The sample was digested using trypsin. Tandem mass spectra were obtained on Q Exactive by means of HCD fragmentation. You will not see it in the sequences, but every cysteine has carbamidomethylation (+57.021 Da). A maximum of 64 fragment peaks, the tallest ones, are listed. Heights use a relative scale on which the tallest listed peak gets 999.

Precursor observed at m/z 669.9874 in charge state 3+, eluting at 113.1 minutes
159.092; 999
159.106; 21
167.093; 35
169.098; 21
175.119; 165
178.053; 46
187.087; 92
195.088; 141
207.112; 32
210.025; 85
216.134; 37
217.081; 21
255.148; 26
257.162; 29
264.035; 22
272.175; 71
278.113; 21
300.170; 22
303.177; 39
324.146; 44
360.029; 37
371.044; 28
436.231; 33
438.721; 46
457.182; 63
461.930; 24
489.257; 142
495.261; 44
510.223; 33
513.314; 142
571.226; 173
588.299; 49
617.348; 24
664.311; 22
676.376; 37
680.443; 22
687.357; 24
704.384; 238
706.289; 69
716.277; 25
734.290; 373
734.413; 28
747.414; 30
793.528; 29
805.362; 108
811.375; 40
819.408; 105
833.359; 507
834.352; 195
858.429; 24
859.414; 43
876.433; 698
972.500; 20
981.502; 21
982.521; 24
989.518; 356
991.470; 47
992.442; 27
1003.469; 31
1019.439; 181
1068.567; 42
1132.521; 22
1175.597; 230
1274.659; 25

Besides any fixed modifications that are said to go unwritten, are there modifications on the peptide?
None to report.

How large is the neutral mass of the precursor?
Applying (m/z − 1.00728) × 3 yields 2006.940 Da.

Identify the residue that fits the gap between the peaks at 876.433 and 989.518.
Here the gap is 113.085, a match for leucine or isoleucine (L/I) with its residue mass of 113.084.

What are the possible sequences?
HGFDGGYVWLGDSKWQR
ID confidence: 0.99

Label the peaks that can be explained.
- Imm-W, 159.09
- a2, 167.09
- y1, 175.12
- b2, 195.09
- internal SK, 216.13
- internal WL-CO, 272.18
- internal GGY, 278.11
- internal WL, 300.17
- y2, 303.18
- b3-H2O, 324.15
- y7(2+), 438.72
- b4, 457.18
- y3, 489.26
- y8(2+), 495.26
- b9(2+), 510.22
- b6, 571.23
- y9(2+), 588.30
- y4, 617.35
- p-NH3(3+), 664.31
- y5-NH3, 687.36
- y5, 704.38
- b7-H2O, 716.28
- b7, 734.29
- a8, 805.36
- y6, 819.41
- b8, 833.36
- y7-H2O, 858.43
- y7-NH3, 859.41
- y7, 876.43
- y8, 989.52
- b9, 1019.44
- b10, 1132.52
- y9, 1175.60
- y10, 1274.66

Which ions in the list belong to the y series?
y1, y2, y3, y4, y5, y6, y7, y8, y9 and y10.

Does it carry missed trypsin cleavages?
1, namely after K14.

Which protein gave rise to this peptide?
Large ribosomal subunit protein uL3m (LtaPh_2900300, A0A640KS05, Leishmania tarentolae), residues 255 to 271; the same sequence is also encoded elsewhere (other genes: 3).